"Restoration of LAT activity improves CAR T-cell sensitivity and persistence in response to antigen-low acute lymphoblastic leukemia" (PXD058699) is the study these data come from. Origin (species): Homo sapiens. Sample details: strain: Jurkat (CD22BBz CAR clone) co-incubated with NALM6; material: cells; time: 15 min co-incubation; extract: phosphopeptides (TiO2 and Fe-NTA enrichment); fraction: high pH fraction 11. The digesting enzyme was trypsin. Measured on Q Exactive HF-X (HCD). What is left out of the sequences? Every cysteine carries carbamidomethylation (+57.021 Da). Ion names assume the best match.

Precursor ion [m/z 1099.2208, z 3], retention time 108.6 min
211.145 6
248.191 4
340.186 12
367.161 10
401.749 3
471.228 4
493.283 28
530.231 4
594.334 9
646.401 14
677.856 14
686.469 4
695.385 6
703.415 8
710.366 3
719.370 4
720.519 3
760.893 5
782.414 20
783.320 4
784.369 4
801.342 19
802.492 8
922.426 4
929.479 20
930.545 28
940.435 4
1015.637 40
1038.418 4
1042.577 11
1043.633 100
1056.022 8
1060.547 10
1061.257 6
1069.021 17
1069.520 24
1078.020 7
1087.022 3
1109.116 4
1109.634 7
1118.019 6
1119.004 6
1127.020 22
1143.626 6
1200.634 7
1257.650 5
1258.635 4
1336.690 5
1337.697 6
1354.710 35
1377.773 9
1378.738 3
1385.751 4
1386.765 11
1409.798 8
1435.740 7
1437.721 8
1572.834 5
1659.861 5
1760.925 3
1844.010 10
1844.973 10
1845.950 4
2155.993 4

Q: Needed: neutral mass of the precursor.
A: The calculation (m/z − 1.00728) × 3 returns 3294.641 Da.

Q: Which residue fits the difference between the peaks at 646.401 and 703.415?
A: Peak-to-peak difference 57.014; matches glycine (G), residue mass 57.021.

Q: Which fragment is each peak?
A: {"y5": 493.28, "y6 +T": 594.33, "y7 +T": 695.39, "y8 +S": 782.41, "y9 +F": 929.48, "y10 +L": 1042.58, "y11 +T": 1143.63, "y12 +G": 1200.63, "y13 +G": 1257.65, "y14 +P": 1354.71, "y14^2": 677.86, "y21": 2155.99, "y22^2 +P": 1127.02, "b6": 646.40, "b7 +G": 703.42, "b8 +V": 802.49, "b8^2": 401.75, "b9 +Q": 930.55, "b10 +L": 1043.63, "b14": 1409.80, "b15 +Y": 1572.83, "b16 +S": 1659.86, "b17 +T": 1760.93, "y14-H2O": 1336.69, "y14-NH3": 1337.70, "y15-H3PO4": 1437.72, "y15-H3PO4^2": 719.37, "y22-H3PO4^2": 1078.02, "y22-H2O^2": 1118.02, "a10": 1015.64, "int LP": 211.15, "int PPGD": 367.16}

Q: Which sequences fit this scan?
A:
  R[+6.0201]VVLGDGVQLPPGDYSTT[+79.9663]PGGTLFSTTPGGTR[+6.0201] (fairly high)
  R[+6.0201]VVLGDGVQLPPGDYS[+79.9663]TTPGGTLFSTTPGGTR[+6.0201] (very low)
Too few site-determining ions to place the modification firmly.